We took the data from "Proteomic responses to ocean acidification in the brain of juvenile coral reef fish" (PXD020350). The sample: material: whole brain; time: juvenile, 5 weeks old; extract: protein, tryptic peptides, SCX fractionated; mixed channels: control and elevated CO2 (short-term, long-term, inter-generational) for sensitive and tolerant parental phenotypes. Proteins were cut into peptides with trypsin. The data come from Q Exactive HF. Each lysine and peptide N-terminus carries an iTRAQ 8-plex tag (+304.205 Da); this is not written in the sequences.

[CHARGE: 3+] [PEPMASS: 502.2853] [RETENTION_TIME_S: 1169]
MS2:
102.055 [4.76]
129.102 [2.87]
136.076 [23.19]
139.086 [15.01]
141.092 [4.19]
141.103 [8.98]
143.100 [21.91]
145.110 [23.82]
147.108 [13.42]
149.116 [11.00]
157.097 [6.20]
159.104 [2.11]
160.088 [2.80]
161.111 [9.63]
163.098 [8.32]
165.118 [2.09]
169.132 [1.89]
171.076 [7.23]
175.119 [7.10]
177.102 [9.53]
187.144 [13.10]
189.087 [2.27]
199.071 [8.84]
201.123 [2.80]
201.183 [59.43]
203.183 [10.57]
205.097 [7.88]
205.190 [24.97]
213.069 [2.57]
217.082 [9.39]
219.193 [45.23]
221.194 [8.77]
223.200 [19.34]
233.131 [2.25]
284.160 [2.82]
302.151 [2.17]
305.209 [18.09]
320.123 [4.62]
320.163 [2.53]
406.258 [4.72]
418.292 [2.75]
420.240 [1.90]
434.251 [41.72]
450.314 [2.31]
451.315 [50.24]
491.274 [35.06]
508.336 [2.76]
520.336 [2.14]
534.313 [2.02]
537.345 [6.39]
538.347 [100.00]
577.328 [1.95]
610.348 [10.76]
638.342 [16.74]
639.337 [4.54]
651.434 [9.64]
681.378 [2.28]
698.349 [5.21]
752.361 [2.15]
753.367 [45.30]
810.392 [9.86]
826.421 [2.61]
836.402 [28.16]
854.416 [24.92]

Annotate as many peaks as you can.
451.315 y1 | 538.347 y2 | 651.434 y3 | 434.251 b1 | 491.274 b2 | 638.342 b3 | 753.367 b4 | 854.416 b5 | 520.336 y2-H2O | 836.402 b5-H2O | 406.258 a1 | 610.348 a3 | 826.421 a5 | 177.102 internal GF-CO | 189.087 internal DT-CO | 199.071 internal DT-H2O | 201.123 internal IS | 205.097 internal GF | 217.082 internal DT | 320.123 internal GFD | 102.055 immonium E | 305.209 whole tag

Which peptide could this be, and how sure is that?
EGFDTISK (confident)

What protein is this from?
60 kDa heat shock protein, mitochondrial (A0A3Q1GLF2), residues 160 to 167; the same sequence is also encoded elsewhere (other genes: 3).

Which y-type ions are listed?
y1, y2 and y3.

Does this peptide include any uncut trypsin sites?
None were missed.

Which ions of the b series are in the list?
b1, b2, b3, b4 and b5.